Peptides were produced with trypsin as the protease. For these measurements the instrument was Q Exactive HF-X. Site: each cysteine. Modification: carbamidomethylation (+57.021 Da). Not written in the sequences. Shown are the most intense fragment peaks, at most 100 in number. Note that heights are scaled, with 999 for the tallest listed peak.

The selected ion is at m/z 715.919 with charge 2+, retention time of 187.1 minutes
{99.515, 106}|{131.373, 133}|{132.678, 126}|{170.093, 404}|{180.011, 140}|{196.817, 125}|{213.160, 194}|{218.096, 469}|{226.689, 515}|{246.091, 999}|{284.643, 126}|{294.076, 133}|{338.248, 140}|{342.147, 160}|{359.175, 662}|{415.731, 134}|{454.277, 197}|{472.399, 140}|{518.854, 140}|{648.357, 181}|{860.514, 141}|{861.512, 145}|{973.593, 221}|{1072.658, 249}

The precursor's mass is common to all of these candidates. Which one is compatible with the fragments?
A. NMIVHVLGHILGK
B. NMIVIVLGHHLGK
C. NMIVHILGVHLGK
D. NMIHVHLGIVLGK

Best fit: B
b and y ions with a match: 4 for A, 7 for B, 5 for C and 3 for D.

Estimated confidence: 0.99
Fragment annotation: 213.160 is int. IV; 218.096 is a2; 246.091 is b2; 342.147 is b3-NH3; 359.175 is b3; 454.277 is y4; 648.357 is y6; 860.514 is y8; 861.512 is y8 isotope; 973.593 is y9; 1072.658 is y10